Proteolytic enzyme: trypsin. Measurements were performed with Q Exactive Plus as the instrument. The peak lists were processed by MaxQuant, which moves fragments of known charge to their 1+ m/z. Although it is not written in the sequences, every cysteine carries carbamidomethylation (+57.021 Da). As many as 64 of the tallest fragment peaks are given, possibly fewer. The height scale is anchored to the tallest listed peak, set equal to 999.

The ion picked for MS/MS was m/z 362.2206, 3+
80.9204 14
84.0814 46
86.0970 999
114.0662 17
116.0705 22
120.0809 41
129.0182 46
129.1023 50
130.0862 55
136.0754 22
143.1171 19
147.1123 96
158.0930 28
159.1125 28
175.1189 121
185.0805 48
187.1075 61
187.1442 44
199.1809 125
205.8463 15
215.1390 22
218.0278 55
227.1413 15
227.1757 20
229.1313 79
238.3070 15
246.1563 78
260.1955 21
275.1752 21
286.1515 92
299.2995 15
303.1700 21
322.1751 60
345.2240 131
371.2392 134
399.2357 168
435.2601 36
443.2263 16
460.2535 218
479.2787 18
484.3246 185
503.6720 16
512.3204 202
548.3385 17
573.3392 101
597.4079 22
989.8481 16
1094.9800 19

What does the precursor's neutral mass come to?
It is 1083.640 Da, since (m/z − 1.00728) × 3 gives that value.

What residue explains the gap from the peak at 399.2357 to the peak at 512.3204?
gap=113.0847; residue=leucine or isoleucine (L/I); residue mass=113.0841

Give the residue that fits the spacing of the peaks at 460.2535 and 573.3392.
A residue mass of 113.0841, that of leucine or isoleucine (L/I), matches the observed gap of 113.0857.

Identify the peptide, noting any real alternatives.
REILLDVAR - 99%

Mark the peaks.
86.0970 (imm. L/I), 460.2535 (y4), 512.3204 (b4), 484.3246 (a4), 399.2357 (b3), 371.2392 (a3), 345.2240 (y3), 199.1809 (IL-CO internal), 175.1189 (y1), 573.3392 (y5), 286.1515 (b2), 229.1313 (y2-NH3), 246.1563 (y2), 158.0930 (y1-NH3), 227.1757 (IL internal), 443.2263 (y4-NH3)

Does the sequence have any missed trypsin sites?
The sequence shows 1: after R1.